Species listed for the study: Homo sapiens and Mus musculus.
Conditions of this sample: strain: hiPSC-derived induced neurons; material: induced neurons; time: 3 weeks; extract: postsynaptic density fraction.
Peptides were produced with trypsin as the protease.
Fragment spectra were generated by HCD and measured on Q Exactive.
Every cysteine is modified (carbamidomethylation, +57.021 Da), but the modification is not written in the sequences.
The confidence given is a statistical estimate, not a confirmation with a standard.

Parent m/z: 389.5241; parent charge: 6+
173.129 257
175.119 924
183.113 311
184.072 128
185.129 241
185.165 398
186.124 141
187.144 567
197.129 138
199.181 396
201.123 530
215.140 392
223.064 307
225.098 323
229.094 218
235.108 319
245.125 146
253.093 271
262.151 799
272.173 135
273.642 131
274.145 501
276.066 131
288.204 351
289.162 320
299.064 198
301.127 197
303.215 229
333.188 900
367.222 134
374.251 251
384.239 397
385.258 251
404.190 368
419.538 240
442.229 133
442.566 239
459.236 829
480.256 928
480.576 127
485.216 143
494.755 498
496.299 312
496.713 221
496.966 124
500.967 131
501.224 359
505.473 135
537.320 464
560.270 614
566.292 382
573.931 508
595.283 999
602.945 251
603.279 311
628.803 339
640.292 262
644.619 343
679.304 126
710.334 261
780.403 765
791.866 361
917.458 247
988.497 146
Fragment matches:
175.119,y1
262.151,y2
333.188,y3
480.256,y4
595.283,y5
780.403,y7
917.458,y8
459.236,y8^2
988.497,y9
494.755,y9^2
560.270,y10^2
628.803,y11^2
419.538,y11^3
710.334,y12^2
791.866,y13^2
573.931,y14^3
602.945,y15^3
185.129,b2
245.125,y2-17
186.124,int(GK)
225.098,int(SH)
229.094,int(NN)
603.279,y15^3+i
Matches: {"ALLNNSHYYHMAHGKDFASR": "99%"}
PTMs: none; Monoisotopic mass: 2331.0967 Da; Precursor mass error: +1.8 ppm; Matched intensity: 50%; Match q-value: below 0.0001; Observed mass: 2331.101 Da